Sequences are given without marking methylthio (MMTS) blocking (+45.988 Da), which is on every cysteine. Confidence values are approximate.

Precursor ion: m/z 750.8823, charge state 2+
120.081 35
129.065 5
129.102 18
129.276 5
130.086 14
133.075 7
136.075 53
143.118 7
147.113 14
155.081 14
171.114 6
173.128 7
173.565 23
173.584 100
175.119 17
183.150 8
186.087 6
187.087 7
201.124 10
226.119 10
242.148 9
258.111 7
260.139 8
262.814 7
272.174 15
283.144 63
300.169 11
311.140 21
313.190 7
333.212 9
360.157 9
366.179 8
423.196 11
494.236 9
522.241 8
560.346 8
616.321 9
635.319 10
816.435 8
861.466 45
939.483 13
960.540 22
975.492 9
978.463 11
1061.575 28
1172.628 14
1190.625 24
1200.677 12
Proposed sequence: YFETVSDVLNSVK (99%)
Modified residues: none
Elemental formula: C68H105N15O23
Monoisotopic mass: 1499.7508 Da
Error: -0.5 ppm
Share of listed intensity explained: 49%
Backbone bonds with an ion: 7 of 12
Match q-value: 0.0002
Protein match: Conserved oligomeric Golgi complex subunit 2 (Cog2, Q921L5)
Organism: Mus musculus
Observed mass: 1499.750 Da
Residues whose order the peaks leave open: Y1-F2, S6-V8, L9-N10, S11-V12
Interpreted peaks:
- immonium F, 120.081
- y1-18, 129.102
- y1-17, 130.086
- immonium Y, 136.075
- y1, 147.113
- internal TV-28, 173.128
- internal TV, 201.124
- a2, 283.144
- b2, 311.140
- y3, 333.212
- y5, 560.346
- y8, 861.466
- y9, 960.540
- y10, 1061.575
- y11-18, 1172.628
- y11, 1190.625

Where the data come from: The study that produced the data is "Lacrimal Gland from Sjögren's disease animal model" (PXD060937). Source organism: Mus musculus. Sample details: material: lacrimal gland; strain: NOR/LtJ (NOD-derived); health: Sjögren's disease model (dry eye); time: 38 weeks of age; extract: urea lysate, S-Trap tryptic digest. Cleaved with trypsin. Setup: Orbitrap Fusion ETD, HCD.